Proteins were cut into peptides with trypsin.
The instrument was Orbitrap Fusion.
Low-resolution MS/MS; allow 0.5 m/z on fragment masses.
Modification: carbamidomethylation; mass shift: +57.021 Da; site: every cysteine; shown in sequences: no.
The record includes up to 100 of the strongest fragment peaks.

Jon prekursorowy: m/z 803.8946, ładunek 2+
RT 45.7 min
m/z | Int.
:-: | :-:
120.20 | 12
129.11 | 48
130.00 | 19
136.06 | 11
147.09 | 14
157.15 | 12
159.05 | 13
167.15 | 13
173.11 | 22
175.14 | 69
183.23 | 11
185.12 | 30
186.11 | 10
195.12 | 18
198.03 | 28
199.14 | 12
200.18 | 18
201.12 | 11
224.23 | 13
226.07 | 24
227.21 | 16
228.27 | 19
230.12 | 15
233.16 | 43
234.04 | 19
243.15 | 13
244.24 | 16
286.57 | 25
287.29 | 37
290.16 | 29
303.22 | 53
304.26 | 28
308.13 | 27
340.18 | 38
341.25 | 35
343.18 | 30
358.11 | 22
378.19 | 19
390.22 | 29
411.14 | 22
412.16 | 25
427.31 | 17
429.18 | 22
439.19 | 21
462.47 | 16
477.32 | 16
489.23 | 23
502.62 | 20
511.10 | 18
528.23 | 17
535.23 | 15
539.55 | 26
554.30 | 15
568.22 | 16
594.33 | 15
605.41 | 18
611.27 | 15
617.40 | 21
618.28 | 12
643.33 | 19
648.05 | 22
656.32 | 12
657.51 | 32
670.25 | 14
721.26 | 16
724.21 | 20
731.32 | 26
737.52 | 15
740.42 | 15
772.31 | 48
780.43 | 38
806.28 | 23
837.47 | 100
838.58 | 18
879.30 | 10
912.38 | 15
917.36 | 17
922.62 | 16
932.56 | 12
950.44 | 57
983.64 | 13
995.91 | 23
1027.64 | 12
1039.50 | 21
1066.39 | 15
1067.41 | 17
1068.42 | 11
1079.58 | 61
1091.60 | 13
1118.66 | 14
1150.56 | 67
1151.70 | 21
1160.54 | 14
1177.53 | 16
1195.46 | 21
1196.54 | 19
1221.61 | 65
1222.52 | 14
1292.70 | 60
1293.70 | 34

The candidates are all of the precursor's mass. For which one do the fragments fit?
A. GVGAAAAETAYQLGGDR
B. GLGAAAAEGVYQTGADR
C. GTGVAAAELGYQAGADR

C, GTGVAAAELGYQAGADR.

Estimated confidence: firm
Identified fragments: 136.06 [immonium Y]; 157.15 [y1-H2O+]; 159.05 [b2+]; 175.14 [y1+]; 198.03 [b3-H2O+]; 290.16 [y2+]; 343.18 [y3-H2O+]; 439.19 [b6-H2O+]; 489.23 [y5+]; 528.23 [b7+]; 617.40 [y6+]; 780.43 [y7+]; 837.47 [y8+]; 838.58 [y8+ 13C]; 950.44 [y9+]; 1079.58 [y10+]; 1118.66 [b12+]; 1150.56 [y11+]; 1151.70 [y11+ 13C]; 1221.61 [y12+]; 1222.52 [y12+ 13C]; 1292.70 [y13+]; 1293.70 [y13+ 13C]